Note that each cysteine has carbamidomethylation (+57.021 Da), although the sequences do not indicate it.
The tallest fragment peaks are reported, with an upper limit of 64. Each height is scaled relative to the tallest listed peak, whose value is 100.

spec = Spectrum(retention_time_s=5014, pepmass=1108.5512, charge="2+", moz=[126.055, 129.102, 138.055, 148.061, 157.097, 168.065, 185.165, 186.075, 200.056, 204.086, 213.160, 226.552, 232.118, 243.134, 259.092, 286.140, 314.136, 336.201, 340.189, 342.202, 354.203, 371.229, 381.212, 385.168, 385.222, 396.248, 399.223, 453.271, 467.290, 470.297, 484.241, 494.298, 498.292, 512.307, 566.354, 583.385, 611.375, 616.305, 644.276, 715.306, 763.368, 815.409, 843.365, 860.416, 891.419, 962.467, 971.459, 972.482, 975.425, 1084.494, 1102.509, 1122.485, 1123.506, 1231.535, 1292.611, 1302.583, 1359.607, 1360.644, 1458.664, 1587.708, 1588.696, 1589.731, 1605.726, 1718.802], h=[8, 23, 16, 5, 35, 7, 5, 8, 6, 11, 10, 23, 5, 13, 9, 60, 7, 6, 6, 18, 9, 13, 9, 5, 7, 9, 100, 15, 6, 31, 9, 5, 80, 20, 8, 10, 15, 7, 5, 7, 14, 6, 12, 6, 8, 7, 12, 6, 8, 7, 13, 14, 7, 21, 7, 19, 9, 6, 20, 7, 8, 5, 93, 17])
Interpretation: GVELVIPTDAVCAQKMEAGVE, probability 99%
PTMs: only the fixed ones | Elemental formula: C94H158N24O33S2 | Bond coverage: 11 of 20 | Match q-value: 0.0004 | Measured neutral mass: 2215.088 Da | Peptide ends: one end was not made by the enzyme
Ion assignments: 148.06: y1 | 763.37: y7 | 891.42: y8 | 962.47: y9 | 1122.49: y10 | 1292.61: y12 | 1605.73: y15 | 1718.80: y16 | 157.10: b2 | 286.14: b3 | 399.22: b4 | 498.29: b5 | 611.38: b6 | 1587.71: y15-H2O | 1588.70: y15-NH3 | 381.21: b4-H2O | 129.10: a2 | 371.23: a4 | 470.30: a5 | 185.17: internal LV-CO | 213.16: internal LV | 243.13: internal EL | 314.14: internal PTD | 342.20: internal VEL | 484.24: internal PTDAV

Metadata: The sample was prepared from Fervidobacterium pennivorans DSM 9078. Sample details: strain: DSM 9078; genome: CP003260. Proteolysis was carried out with trypsin. The measurements were made on Orbitrap Exploris 480.